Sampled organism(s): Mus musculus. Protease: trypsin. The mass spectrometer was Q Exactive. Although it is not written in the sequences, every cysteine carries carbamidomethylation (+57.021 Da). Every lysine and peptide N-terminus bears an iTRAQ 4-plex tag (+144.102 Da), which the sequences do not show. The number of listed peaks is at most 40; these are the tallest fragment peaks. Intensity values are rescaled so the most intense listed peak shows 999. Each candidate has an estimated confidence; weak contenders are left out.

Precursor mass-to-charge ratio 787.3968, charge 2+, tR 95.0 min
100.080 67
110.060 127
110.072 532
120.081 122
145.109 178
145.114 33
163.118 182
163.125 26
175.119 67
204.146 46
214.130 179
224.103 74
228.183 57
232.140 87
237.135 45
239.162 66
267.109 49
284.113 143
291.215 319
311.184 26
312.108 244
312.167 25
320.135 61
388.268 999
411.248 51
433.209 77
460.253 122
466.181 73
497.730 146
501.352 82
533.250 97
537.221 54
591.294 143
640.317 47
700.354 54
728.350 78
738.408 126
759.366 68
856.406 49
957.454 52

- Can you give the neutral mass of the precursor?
  Evaluating 2 × (m/z − 1.00728) gives 1572.779 Da.

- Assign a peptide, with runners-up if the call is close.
  - S[Phospho]PGASNFSTLPK (99%)

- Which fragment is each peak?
  120.081 is imm(F); 145.109 is cleaved tag; 284.113 is a1; 291.215 is y1; 311.184 is b2-H3PO4; 312.108 is b1; 388.268 is y2; 466.181 is b3; 501.352 is y3; 537.221 is b4; 640.317 is b6-H3PO4; 738.408 is precursor-H3PO4(2+)

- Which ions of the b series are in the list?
  b1, b3 and b4.

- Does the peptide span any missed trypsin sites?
  The peptide contains none.

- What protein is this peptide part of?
  Ubiquitin carboxyl-terminal hydrolase 15 (Usp15, Q8R5H1), residues 229 to 240.